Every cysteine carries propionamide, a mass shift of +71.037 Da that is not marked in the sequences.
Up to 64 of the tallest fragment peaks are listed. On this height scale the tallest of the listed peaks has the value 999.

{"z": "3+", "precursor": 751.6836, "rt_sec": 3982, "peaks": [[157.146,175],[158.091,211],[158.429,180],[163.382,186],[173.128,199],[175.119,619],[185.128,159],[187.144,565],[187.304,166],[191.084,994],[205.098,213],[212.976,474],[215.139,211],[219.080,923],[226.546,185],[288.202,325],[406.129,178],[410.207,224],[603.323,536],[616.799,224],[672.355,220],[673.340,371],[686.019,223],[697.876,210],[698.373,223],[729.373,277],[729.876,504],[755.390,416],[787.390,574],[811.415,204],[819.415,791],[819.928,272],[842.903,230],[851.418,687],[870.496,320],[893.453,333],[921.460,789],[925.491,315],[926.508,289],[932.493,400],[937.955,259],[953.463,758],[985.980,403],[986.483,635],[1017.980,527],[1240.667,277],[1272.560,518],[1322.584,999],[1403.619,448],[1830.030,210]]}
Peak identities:
175.119	y1 +R
603.323	y5
616.799	y10++
673.340	y11++ +L
729.876	y12++ +L
787.390	y13++ +D
851.418	y14++ +Q
953.463	y16++ +GF
1017.980	y17++ +E
219.080	b2 +SM
158.091	y1-NH3
697.876	y12-CH4SO++
755.390	y13-CH4SO++
819.415	y14-CH4SO++
842.903	y14-NH3++
921.460	y16-CH4SO++
985.980	y17-CH4SO++
191.084	a2
698.373	y12-CH4SO++ isotope
986.483	y17-CH4SO++ isotope
Proposed peptide: SMEGFQDLLNM(ox)RPDQSNVR, very strong
Modified residues: oxidation on M11
Elemental formula: C92H149N29O33S2
Error: -1.1 ppm
Backbone bonds with an ion: 9 of 18
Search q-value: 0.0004
Protein match: Solute carrier family 12 member 6 (SLC12A6, F1N2X1)
Residues: 1064-1082
Taxon: Bos taurus
Precursor neutral mass: 2252.029 Da
Order not shown by the fragments: S1-M2, G4-F5, N10-D14, Q15-V18

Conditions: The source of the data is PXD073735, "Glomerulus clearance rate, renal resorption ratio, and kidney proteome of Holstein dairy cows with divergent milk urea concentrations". Sample species: Bos taurus. Sample conditions: strain: German Holstein; material: kidney cortex and medulla; medium: total mixed ration, 15% crude protein. Digestion enzyme: trypsin. Analysis was carried out on Q Exactive HF.